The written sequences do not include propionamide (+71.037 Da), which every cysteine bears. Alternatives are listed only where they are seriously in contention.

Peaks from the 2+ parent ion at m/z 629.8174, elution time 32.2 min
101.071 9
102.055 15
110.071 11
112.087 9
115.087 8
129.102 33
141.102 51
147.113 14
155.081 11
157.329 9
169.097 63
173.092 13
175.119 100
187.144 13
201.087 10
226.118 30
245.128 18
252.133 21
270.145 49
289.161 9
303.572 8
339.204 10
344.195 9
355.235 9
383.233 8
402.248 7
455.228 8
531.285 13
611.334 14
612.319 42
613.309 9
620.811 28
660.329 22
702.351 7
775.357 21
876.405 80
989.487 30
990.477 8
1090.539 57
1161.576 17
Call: PATLTDEEINR (0.99)
Mods: none
Calculated monoisotopic mass: 1257.6201 Da
Precursor error: +0.1 ppm
Intensity explained: 70%
From protein: C-1-tetrahydrofolate synthase, cytoplasmic (MTHFD1, A4FUD0)
Protein's organism: Bos taurus
Precursor neutral mass: 1257.620 Da
Specificity: one end was not made by the enzyme
Marked peaks:
y1 175.119
y7 876.405
b2 169.097
y9 1090.539
a2 141.102
b3 270.145
y8 989.487
p-H2O 2+ 620.811
y5 660.329
b3-H2O 252.133
y6 775.357
y10 1161.576
immonium E 102.055
int(AT) 173.092
y4 531.285
int(AT-H2O) 155.081
a4 355.235
immonium R-NH3 112.087
y2 289.161
b4 383.233
y3 402.248

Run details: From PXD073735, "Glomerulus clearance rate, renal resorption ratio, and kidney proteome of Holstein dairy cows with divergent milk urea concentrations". organism=Bos taurus. Recorded for this sample: strain: German Holstein; material: kidney cortex and medulla; medium: total mixed ration, 15% crude protein. Digestion: trypsin. Instrument used: Q Exactive HF.